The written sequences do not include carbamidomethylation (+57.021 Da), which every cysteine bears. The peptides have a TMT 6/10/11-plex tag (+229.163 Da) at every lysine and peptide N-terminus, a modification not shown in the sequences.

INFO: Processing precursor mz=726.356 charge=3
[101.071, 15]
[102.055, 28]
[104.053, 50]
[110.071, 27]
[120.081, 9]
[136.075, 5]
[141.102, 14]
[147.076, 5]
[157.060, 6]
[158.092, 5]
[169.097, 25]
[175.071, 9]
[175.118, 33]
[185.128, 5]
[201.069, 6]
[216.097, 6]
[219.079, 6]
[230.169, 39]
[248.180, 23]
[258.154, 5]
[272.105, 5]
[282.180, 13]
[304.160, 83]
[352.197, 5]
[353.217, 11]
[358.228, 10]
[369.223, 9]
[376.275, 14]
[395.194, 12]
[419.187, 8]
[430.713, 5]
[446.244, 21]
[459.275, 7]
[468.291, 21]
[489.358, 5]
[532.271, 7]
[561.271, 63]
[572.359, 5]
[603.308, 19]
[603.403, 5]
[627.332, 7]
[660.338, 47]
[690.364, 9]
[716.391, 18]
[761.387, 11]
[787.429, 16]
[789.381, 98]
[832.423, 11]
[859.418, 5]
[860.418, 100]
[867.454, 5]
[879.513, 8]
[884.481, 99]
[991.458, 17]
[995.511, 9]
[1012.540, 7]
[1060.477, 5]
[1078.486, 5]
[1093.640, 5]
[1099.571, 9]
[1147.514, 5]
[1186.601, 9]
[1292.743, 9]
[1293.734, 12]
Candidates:
* TDDVEAMSSQPALALDER: high
Modifications: only the fixed ones
Formula: C87[13C]4H150N23[15N]O35S
Monoisotopic mass: 2176.0521 Da
Explained intensity: 81%
Bonds covered: 16 of 17
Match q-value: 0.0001
Measured neutral mass: 2176.046 Da
Stretches of unproven order: T1-D2
Explained peaks:
ion	m/z
y(1)	175.118
y(2)	304.160
y(3)	419.187
y(4)	532.271
y(5)	603.308
y(6)	716.391
y(7)	787.429
y(8)	884.481
y(9)	1012.540
y(10)	1099.571
y(11)	1186.601
b(2)	446.244
b(3)	561.271
b(4)	660.338
b(5)	789.381
b(6)	860.418
b(7)	991.458
b(8)	1078.486
y(1)-NH3	158.092
y(8)-NH3	867.454
y(9)-NH3	995.511
b(8)-H2O	1060.477
b(9)-H2O	1147.514
a(5)	761.387
a(6)	832.423
PA-CO internal	141.102
SS-CO internal	147.076
SS-H2O internal	157.060
PA internal	169.097
SS internal	175.071
AL internal	185.128
MS-H2O internal	201.069
SQ internal	216.097
MS internal	219.079
PAL internal	282.180
PALA internal	353.217
immonium Q	101.071
immonium E	102.055
immonium M	104.053
tag ion	230.169

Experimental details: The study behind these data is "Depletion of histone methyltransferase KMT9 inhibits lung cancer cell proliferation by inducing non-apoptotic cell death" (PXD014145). Material from Homo sapiens was analysed. Digest: trypsin. Which instrument and fragmentation? Q Exactive and HCD.